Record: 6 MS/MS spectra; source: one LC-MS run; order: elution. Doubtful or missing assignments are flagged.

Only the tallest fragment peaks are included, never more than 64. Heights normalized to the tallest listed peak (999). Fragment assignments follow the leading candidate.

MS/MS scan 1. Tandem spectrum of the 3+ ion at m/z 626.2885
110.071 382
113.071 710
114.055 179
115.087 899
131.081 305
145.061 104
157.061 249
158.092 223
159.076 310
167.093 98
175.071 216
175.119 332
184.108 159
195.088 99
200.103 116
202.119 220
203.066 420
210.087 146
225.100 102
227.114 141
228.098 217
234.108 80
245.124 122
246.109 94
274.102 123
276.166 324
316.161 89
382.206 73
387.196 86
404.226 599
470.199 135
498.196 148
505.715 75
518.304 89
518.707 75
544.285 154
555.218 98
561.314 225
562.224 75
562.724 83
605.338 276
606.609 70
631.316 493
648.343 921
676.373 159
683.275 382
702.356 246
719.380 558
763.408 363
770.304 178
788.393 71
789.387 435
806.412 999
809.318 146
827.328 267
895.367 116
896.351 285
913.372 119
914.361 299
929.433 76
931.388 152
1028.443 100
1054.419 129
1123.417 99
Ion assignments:
175.119	y1
276.166	y2
561.314	y4
648.343	y5
719.380	y6
806.412	y7
203.066	b2
274.102	b3
498.196	b5
555.218	b6
683.275	b7
770.304	b8
827.328	b9
914.361	b10
158.092	y1-NH3
387.196	y3-H2O
544.285	y4-NH3
631.316	y5-NH3
316.161	y5-NH3^2
702.356	y6-NH3
789.387	y7-NH3
809.318	b9-H2O
896.351	b10-H2O
175.071	a2
246.109	a3
470.199	a5
131.081	int(AS-CO)
145.061	int(SG)
159.076	int(AS)
167.093	int(HG-CO)
195.088	int(HG)
225.100	int(SH)
110.071	imm H
Hits:
- SDASHGQSGSRSASRETR picked at isotope +1: 0.85
- something else: 0.15
Modified residues: none | Calculated monoisotopic mass: 1874.8579 Da | Explained intensity: 61% | Protein match: Filaggrin (FLG, P20930) | Measured neutral mass: 1875.844 Da (M+1 peak) | Order not fixed by the main ion series: S1-D2, S4-H5, R15-E16

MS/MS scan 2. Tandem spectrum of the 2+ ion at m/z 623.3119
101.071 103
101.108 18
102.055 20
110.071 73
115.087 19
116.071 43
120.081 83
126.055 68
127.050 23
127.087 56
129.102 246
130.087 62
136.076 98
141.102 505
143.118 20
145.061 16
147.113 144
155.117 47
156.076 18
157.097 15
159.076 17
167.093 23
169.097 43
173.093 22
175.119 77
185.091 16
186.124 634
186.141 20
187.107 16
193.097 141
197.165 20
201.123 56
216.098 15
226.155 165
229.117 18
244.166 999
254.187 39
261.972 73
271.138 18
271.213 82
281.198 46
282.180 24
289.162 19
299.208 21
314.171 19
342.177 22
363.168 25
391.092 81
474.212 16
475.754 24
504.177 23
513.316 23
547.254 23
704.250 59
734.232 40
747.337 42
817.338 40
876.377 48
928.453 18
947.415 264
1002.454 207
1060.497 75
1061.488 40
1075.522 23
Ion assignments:
147.113	y1
244.166	y2
747.337	y6
876.377	y7
947.415	y8
1060.497	y9
186.124	b1
299.208	b2
1002.454	b8
129.102	y1-H2O
130.087	y1-NH3
226.155	y2-H2O
281.198	b2-H2O
282.180	b2-NH3
271.213	a2
314.171	int(IAE)
391.092	int(C[+57.0215]DD)
504.177	int(LC[+57.0215]DD)
101.108	imm K
102.055	imm E
Hits:
- [+57.0215]-KIAELC[+57.0215]DDPK: 0.85
- something else: 0.15
Modified residues: carbamidomethylation on the N-terminus and carbamidomethylation on C6 | Calculated monoisotopic mass: 1244.6071 Da | Explained intensity: 60% | Protein match: Vinculin (VCL, P18206) | Measured neutral mass: 1244.609 Da | Order not fixed by the main ion series: L5-D8

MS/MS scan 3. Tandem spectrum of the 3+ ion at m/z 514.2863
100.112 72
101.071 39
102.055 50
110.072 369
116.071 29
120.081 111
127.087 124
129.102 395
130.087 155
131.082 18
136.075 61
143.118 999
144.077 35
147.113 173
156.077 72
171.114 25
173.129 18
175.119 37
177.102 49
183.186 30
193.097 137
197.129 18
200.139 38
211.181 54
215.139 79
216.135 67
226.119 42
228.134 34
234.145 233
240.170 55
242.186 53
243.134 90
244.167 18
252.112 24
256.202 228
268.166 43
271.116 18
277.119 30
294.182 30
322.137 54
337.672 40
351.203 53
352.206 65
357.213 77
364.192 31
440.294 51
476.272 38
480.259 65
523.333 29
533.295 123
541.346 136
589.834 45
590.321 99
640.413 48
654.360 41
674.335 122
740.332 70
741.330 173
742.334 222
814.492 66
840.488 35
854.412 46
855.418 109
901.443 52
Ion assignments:
147.113	y1
234.145	y2
476.272	y4
590.321	y5
364.192	y6^2
901.443	y8
440.294	b3
541.346	b4
640.413	b5
814.492	b7
533.295	b9^2
589.834	b10^2
654.360	b11^2
129.102	y1-H2O
130.087	y1-NH3
216.135	y2-H2O
523.333	b4-H2O
102.055	imm E
110.072	imm H
Hits:
- [+57.0215]-RLLTVSSHNLESK: 0.70
- something else: 0.30
Measured neutral mass: 1539.837 Da

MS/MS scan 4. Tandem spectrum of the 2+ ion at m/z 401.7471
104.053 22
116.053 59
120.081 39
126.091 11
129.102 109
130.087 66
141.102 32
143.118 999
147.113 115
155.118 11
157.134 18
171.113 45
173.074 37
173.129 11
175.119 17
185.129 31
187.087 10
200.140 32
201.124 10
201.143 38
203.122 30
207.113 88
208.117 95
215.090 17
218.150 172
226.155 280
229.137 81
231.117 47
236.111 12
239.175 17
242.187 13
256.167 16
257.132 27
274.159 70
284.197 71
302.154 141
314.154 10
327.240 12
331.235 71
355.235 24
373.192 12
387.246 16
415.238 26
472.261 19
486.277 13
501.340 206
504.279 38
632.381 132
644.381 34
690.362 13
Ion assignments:
147.113	y1
218.150	y2
331.235	y3
501.340	y5
632.381	y6
171.113	b1
302.154	b2
472.261	b4
129.102	y1-H2O
130.087	y1-NH3
200.140	y2-H2O
201.124	y2-NH3
143.118	a1
274.159	a2
157.134	int(AL-CO)
185.129	int(AL)
203.122	int(MV-CO)
231.117	int(MV)
256.167	int(ALA)
284.197	int(VAL)
355.235	int(VALA)
415.238	int(MVAL)
104.053	imm M
Hits:
- [+57.0215]-LMVALAK: 0.85
- something else: 0.15
Modified residues: carbamidomethylation on the N-terminus | Calculated monoisotopic mass: 801.4782 Da | Explained intensity: 70% | Measured neutral mass: 801.480 Da | Order not fixed by the main ion series: V3-A4

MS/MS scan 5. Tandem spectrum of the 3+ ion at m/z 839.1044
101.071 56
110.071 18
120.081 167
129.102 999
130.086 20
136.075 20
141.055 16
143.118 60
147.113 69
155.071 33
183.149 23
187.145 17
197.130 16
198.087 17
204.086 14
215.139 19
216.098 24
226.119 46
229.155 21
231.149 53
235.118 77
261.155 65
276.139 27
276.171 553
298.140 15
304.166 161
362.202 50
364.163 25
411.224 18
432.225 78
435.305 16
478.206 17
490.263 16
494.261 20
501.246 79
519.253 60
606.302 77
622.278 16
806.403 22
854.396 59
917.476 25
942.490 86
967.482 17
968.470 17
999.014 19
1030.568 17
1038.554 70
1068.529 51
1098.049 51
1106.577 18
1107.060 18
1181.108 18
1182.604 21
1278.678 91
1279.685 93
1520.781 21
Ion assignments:
147.113	y1
261.155	y2
362.202	y3
490.263	y4
854.396	y7
967.482	y8
1068.529	y9
1278.678	y11
1520.781	y13
942.490	y16^2
999.014	y17^2
1106.577	y19^2
304.166	b2
432.225	b3
519.253	b4
130.086	y1-NH3
1098.049	y19-NH3^2
501.246	b4-H2O
129.102	a1
276.171	a2
187.145	int(LT-CO)
197.130	int(LT-H2O)
198.087	int(QS-H2O)
215.139	int(LT)
216.098	int(QS)
235.118	int(PH)
364.163	int(PHE)
478.206	int(PHEN)
606.302	int(PHENK)
101.071	imm Q
110.071	imm H
120.081	imm F
136.075	imm Y
1279.685	y11 13C
Hits:
- [+57.0215]-VFQSLPHENKPLTLSNYQTNK: 0.70
- something else: 0.30
Measured neutral mass: 2514.291 Da

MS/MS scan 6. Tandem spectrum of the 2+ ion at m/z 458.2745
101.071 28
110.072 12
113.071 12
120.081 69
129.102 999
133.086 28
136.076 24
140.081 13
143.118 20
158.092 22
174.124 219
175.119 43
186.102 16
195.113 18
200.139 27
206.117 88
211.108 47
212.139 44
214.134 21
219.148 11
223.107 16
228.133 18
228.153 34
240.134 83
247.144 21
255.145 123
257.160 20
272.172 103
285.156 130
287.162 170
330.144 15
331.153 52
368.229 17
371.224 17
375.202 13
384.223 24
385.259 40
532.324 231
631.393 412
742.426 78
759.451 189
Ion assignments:
175.119	y1
272.172	y2
385.259	y3
532.324	y4
631.393	y5
759.451	y6
285.156	b2
384.223	b3
158.092	y1-NH3
255.145	y2-NH3
368.229	y3-NH3
742.426	y6-NH3
129.102	a1
257.160	a2
200.139	int(QV-CO)
219.148	int(VF-CO)
228.133	int(QV)
247.144	int(VF)
375.202	int(QVF)
101.071	imm Q
120.081	imm F
Hits:
- [+57.0215]-VQVFLPR: 0.90
Modified residues: carbamidomethylation on the N-terminus | Calculated monoisotopic mass: 914.5338 Da | Explained intensity: 73% | Protein match: Serpin B8 (SERPINB8, P50452) | Measured neutral mass: 914.534 Da | Order not fixed by the main ion series: none

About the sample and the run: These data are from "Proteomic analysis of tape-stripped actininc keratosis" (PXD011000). The sample derives from Homo sapiens. Sample details: material: skin stratum corneum (tape strip); clinical group: normal skin. Proteolysis: trypsin. The instrument in this experiment was Q Exactive; ions were fragmented by HCD.